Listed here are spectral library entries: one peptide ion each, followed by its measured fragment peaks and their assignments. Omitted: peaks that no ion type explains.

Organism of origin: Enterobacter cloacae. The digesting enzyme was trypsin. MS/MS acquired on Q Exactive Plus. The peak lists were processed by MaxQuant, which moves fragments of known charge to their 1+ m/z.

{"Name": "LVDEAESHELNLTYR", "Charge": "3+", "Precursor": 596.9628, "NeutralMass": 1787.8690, "ms2": {"1675.796": [20, "y14"], "1576.726": [100, "y13"], "1461.697": [21, "y12"], "1443.687": [15, "y12-H2O"], "1332.662": [35, "y11"], "1261.614": [9, "y10"], "1243.609": [5, "y10-H2O"], "1132.576": [48, "y9"], "1045.544": [23, "y8"], "908.486": [42, "y7"], "779.862": [9, "y13-H2O^2+"], "779.446": [24, "y6"], "666.360": [17, "y5"], "657.829": [3, "y11-H2O^2+"], "649.332": [2, "y5-NH3"], "552.319": [6, "y4"], "445.158": [2, "internal DEAE"], "439.231": [10, "y3"], "354.139": [2, "internal ESH"], "338.183": [3, "y2"], "328.188": [4, "b3"], "316.115": [10, "internal DEA"], "298.104": [2, "internal DEA-H2O"], "267.108": [3, "internal HE"], "265.119": [3, "internal TY"], "245.077": [18, "internal DE"], "243.133": [5, "internal EL"], "228.134": [2, "internal LN"], "225.122": [2, "internal EL-H2O"], "225.098": [6, "internal SH"], "217.082": [8, "internal ES"], "215.139": [7, "internal LT"], "213.160": [16, "b2"], "201.087": [5, "internal EA"], "200.139": [3, "internal LN-CO"], "197.129": [5, "internal LT-H2O"], "187.144": [4, "internal LT-CO"], "185.165": [74, "a2"], "175.120": [16, "y1"], "158.092": [4, "y1-NH3"], "136.076": [11, "immonium Y"]}}
Estimated probability: 0.99

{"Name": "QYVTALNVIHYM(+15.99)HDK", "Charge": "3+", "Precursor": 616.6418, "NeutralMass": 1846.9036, "ms2": {"1556.795": [34, "y13"], "1457.725": [100, "y12"], "1393.731": [47, "y12-CH4SO"], "1356.677": [58, "y11"], "1292.679": [17, "y11-CH4SO"], "1285.640": [69, "y10"], "1172.548": [83, "y9"], "984.555": [17, "b9-H2O"], "959.443": [57, "y7"], "895.446": [47, "y7-CH4SO"], "872.460": [14, "b8-NH3"], "871.469": [23, "b8-H2O"], "846.354": [18, "y6"], "782.359": [51, "y6-CH4SO"], "772.396": [82, "b7-H2O"], "709.297": [41, "y5"], "658.357": [34, "b6-H2O"], "645.301": [25, "y5-CH4SO"], "546.240": [22, "y4"], "545.275": [20, "b5-H2O"], "482.240": [16, "y4-CH4SO"], "475.219": [16, "b4-NH3"], "399.198": [19, "y3"], "373.187": [16, "b3-H2O"], "327.203": [15, "internal LNV"], "299.172": [17, "internal ALN"], "292.130": [17, "b2"], "274.118": [35, "b2-H2O"], "264.135": [52, "a2"], "262.140": [30, "y2"], "147.113": [28, "y1"], "136.076": [88, "immonium Y"], "130.087": [17, "y1-NH3"], "129.103": [45, "y1-H2O"]}}
Estimated probability: 0.99

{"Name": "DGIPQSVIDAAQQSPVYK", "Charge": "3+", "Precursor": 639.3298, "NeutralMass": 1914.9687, "ms2": {"1515.784": [7, "y14-H2O"], "1405.738": [48, "y13"], "1318.698": [6, "y12"], "1219.634": [47, "y11"], "1106.552": [61, "y10"], "1089.530": [11, "y10-NH3"], "991.523": [45, "y9"], "920.484": [38, "y8"], "903.463": [6, "y8-NH3"], "849.449": [56, "y7"], "832.422": [57, "y7-NH3"], "831.435": [38, "y7-H2O"], "815.928": [22, "y15^2+"], "807.418": [9, "y15-NH3^2+"], "721.390": [71, "y6"], "704.365": [38, "y6-NH3"], "697.349": [8, "b7"], "679.343": [5, "b7-H2O"], "598.284": [6, "b6"], "593.330": [95, "y5"], "580.279": [6, "b6-H2O"], "575.322": [5, "y5-H2O"], "525.306": [23, "internal PQSVI"], "506.298": [100, "y4"], "447.225": [7, "internal SPVY"], "425.229": [4, "y7^2+"], "412.221": [48, "internal PQSV"], "409.245": [5, "y3"], "360.197": [18, "internal PVY"], "313.152": [47, "internal PQS"], "310.177": [59, "y2"], "300.156": [6, "internal IDA"], "295.141": [23, "internal PQS-H2O"], "292.166": [7, "y2-H2O"], "286.141": [25, "b3"], "284.161": [7, "internal SPV"], "258.145": [28, "a3"], "258.110": [6, "internal DAA"], "229.119": [15, "internal ID"], "226.119": [74, "internal PQ"], "216.098": [5, "internal QS"], "211.144": [5, "internal IP"], "201.124": [7, "internal ID-CO"], "200.104": [10, "internal AQ"], "198.124": [13, "internal PQ-CO"], "197.129": [12, "internal PV"], "187.071": [6, "internal DA"], "183.149": [8, "internal IP-CO"], "173.056": [12, "b2"], "169.134": [11, "internal PV-CO"], "159.076": [4, "internal DA-CO"], "147.113": [19, "y1"], "145.060": [6, "a2"], "136.076": [15, "immonium Y"]}}
Estimated probability: 0.99

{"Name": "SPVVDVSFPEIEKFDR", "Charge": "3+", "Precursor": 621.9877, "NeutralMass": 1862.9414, "ms2": {"1776.924": [2, "y15"], "1679.870": [2, "y14"], "1580.797": [10, "y13"], "1481.731": [12, "y12"], "1366.701": [8, "y11"], "1267.636": [19, "y10"], "1180.603": [19, "y9"], "1033.533": [100, "y8"], "1016.514": [2, "y8-NH3"], "936.483": [7, "y7"], "807.438": [11, "y6"], "694.354": [9, "y5"], "616.310": [1, "precursor-NH3^3+"], "597.328": [2, "b6"], "565.311": [7, "y4"], "498.255": [5, "b5"], "437.217": [2, "y3"], "411.226": [4, "internal PVVD"], "401.206": [1, "internal VDVS"], "383.231": [2, "b4"], "355.235": [2, "a4"], "314.171": [7, "internal VVD"], "302.135": [5, "internal DVS"], "296.198": [3, "internal PVV"], "284.161": [15, "b3"], "284.126": [4, "internal DVS-H2O"], "266.150": [3, "b3-H2O"], "235.108": [1, "internal SF"], "227.103": [5, "internal PE"], "215.103": [7, "internal VD"], "207.113": [4, "internal SF-CO"], "199.144": [1, "internal VV"], "199.108": [2, "internal PE-CO"], "197.129": [10, "internal PV"], "187.108": [7, "internal VS"], "185.092": [16, "b2"], "175.119": [11, "y1"], "171.149": [4, "internal VV-CO"], "169.134": [9, "internal PV-CO"], "167.082": [3, "b2-H2O"], "158.092": [1, "y1-NH3"], "157.098": [13, "a2"]}}
Estimated probability: 0.99

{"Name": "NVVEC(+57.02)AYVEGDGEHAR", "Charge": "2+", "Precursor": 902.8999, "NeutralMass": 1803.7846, "ms2": {"1591.691": [42, "y14"], "1492.614": [100, "y13"], "1475.611": [6, "y13-NH3"], "1474.592": [4, "y13-H2O"], "1363.571": [73, "y12"], "1203.546": [46, "y11"], "1132.506": [85, "y10"], "969.441": [70, "y9"], "870.374": [67, "y8"], "852.369": [3, "y8-H2O"], "837.369": [3, "y15-NH3^2+"], "796.358": [6, "y14^2+"], "741.331": [49, "y7"], "684.312": [8, "y6"], "673.300": [5, "b6"], "656.282": [4, "b6-NH3"], "602.269": [4, "b5"], "569.282": [56, "y5"], "524.190": [4, "internal EC(+57.02)AY"], "442.233": [12, "b4"], "395.139": [6, "internal C(+57.02)AY"], "389.153": [8, "internal VEC(+57.02)"], "383.218": [12, "y3"], "313.188": [36, "b3"], "246.157": [7, "y2"], "229.119": [7, "internal VE"], "214.120": [67, "b2"], "186.124": [76, "a2"], "175.120": [9, "y1"], "136.076": [3, "immonium Y"], "133.043": [5, "immonium C(cam)"]}}
Estimated probability: 0.99